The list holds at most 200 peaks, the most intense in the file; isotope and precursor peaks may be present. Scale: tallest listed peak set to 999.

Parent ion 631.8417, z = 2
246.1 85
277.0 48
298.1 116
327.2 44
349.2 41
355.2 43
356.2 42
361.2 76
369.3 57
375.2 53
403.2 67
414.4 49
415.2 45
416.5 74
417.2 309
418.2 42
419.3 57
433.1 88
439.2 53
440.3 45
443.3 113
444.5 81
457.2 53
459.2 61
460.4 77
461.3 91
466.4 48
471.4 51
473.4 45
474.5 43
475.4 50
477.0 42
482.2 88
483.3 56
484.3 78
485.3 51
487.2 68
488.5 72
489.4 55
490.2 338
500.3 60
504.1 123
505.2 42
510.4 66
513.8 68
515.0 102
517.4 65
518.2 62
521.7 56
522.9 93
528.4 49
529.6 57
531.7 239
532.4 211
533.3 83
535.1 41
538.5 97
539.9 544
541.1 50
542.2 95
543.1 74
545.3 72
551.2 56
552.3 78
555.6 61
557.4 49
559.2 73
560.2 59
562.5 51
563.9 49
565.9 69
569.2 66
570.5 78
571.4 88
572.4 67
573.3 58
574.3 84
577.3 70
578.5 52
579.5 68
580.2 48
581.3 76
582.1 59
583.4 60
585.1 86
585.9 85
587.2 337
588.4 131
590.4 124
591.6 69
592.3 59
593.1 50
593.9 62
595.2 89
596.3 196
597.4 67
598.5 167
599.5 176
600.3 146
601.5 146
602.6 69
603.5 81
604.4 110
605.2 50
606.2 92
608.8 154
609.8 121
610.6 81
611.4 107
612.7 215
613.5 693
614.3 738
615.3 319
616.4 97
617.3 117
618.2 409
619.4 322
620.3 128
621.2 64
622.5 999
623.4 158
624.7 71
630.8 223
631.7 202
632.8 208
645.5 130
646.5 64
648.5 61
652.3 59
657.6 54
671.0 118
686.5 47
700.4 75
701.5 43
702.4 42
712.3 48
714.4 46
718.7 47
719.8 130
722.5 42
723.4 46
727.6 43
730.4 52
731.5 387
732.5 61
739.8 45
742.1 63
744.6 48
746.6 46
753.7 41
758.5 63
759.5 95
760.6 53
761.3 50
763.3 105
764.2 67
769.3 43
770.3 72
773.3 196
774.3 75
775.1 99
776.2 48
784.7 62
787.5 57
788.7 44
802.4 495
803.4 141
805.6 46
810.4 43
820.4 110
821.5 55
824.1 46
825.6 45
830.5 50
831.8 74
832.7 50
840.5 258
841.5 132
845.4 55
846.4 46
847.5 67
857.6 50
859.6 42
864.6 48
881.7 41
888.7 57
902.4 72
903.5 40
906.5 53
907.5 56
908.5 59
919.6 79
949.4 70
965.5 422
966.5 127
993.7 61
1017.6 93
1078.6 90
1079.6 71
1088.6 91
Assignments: y2 246.1 | y3 361.2 | y4 490.2 | y5 618.2 | y6 731.5 | y7 802.4 | y8 965.5 | y9 1078.6 | y9²⁺ 539.9 | y10²⁺ 596.3 | b3 298.1 | b4 461.3 | b5 532.4 | b6 645.5 | b7 773.3 | b8 902.4 | b9 1017.6 | b10 1088.6 | b4-H2O 443.3 | parent-H2O²⁺ 622.5 | b5 M+1 533.3 | b6 M+1 646.5 | y6 M+1 732.5 | b7 M+1 774.3 | y7 M+1 803.4 | b8 M+1 903.5 | y8 M+1 966.5 | y9 M+1 1079.6
Best candidate: AILYALQEDAR
Probability: 99%
Mods: none
Formula: C56H91N15O18
Calculated monoisotopic mass: 1261.6667 Da
Backbone bonds with an ion: 10 of 10
From protein: Lrp/AsnC family transcriptional regulator (FQA18_06085, A0A558GCN2)

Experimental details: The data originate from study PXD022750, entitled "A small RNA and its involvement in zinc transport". Sample source (organism): Haloferax volcanii. Cells lysed by sonication; cytosolic and membrane fractions separated by ultracentrifugation; 20 µg protein by 1D SDS-PAGE, 10 gel slices, in-gel trypsin digestion; C18 nano-LC (EASY-nLC II), 86 min gradient, LTQ Orbitrap Velos Pro, label-free. Conditions of this sample: strain: H66; genotype: wild type; material: cells; extract: cytosolic fraction; medium: Hv-Ca medium with uracil; time: exponential phase (OD650 0.6-0.74). Protease: trypsin. Mass spectrometer: LTQ Orbitrap Velos. Fragmentation method: CID. Fragment m/z values are accurate only to about 0.5.